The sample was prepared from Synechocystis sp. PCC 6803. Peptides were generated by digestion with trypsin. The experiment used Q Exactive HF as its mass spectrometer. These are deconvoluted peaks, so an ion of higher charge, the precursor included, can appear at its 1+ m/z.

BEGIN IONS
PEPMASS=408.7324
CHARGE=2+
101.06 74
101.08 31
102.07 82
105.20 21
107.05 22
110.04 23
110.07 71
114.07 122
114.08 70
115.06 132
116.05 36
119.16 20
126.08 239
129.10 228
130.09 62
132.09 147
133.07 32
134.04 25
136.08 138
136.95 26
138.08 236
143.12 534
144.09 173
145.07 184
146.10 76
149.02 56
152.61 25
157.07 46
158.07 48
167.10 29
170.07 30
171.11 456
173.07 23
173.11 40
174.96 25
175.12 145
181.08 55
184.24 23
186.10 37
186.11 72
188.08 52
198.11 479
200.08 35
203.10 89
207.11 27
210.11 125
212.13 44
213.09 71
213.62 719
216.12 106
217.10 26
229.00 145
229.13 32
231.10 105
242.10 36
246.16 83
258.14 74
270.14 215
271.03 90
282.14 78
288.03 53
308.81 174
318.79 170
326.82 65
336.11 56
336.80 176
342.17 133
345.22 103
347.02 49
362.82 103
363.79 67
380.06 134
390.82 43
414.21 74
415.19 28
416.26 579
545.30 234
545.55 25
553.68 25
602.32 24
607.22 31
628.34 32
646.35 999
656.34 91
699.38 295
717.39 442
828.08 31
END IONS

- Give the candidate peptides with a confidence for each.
    VATEAVAR [0.99]

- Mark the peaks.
  175.12 [y1 +R], 246.16 [y2 +A], 345.22 [y3 +V], 416.26 [y4 +A], 545.30 [y5 +E], 646.35 [y6 +T], 717.39 [y7 +A], 171.11 [b2 +VA], 229.13 [y2-17], 628.34 [y6-18], 699.38 [y7-18], 143.12 [a2]

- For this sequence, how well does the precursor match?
  The computed m/z is 408.7323; the error is therefore +0.2 ppm.